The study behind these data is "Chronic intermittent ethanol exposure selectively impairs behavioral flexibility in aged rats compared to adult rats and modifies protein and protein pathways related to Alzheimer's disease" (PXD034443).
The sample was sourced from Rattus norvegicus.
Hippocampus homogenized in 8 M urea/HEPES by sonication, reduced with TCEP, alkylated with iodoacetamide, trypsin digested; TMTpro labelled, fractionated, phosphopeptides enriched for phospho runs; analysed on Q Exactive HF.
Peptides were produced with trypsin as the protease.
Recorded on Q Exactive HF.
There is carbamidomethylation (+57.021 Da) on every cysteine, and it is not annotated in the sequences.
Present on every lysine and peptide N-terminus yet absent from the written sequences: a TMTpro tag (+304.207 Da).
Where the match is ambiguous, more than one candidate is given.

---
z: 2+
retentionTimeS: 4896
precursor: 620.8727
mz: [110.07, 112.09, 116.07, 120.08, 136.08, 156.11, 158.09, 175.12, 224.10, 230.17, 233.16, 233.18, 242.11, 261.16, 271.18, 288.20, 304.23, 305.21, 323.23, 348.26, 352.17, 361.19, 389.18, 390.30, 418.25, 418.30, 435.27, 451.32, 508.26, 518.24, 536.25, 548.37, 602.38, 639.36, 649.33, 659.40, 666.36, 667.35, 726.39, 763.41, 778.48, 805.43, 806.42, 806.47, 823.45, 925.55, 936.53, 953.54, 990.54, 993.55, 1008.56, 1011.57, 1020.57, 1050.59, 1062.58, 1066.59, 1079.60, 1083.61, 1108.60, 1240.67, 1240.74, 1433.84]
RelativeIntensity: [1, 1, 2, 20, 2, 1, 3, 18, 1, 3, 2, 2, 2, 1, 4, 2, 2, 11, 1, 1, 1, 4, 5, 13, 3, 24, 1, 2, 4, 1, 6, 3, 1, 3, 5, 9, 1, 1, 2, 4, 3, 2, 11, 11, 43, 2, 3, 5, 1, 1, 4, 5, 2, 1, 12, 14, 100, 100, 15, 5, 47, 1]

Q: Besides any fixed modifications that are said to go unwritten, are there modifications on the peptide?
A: No reportable modification.

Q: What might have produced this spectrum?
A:
#1 IPSGFFLR	99%

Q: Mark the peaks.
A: 112.09 = imm R-NH3; 120.08 = imm F; 158.09 = y1-NH3; 175.12 = y1; 224.10 = internal-PSG-H2O; 242.11 = internal-PSG; 271.18 = y2-NH3; 288.20 = y2; 305.21 = whole tag; 352.17 = internal-GFF; 389.18 = internal-PSGF; 390.30 = a1; 418.25 = y3-NH3; 418.30 = b1; 435.27 = y3; 536.25 = internal-PSGFF; 602.38 = b3; 639.36 = y5; 649.33 = internal-PSGFFL; 659.40 = b4; 726.39 = y6; 778.48 = a5; 805.43 = y7-H2O; 806.42 = y7-NH3; 806.47 = b5; 823.45 = y7; 925.55 = a6; 953.54 = b6; 1240.74 = prec

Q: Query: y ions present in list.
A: y1, y2, y3, y5, y6 and y7.

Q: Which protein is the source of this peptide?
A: Inositol polyphosphate 5-phosphatase K (Inpp5k, Q5XIU8), residues 428 to 435.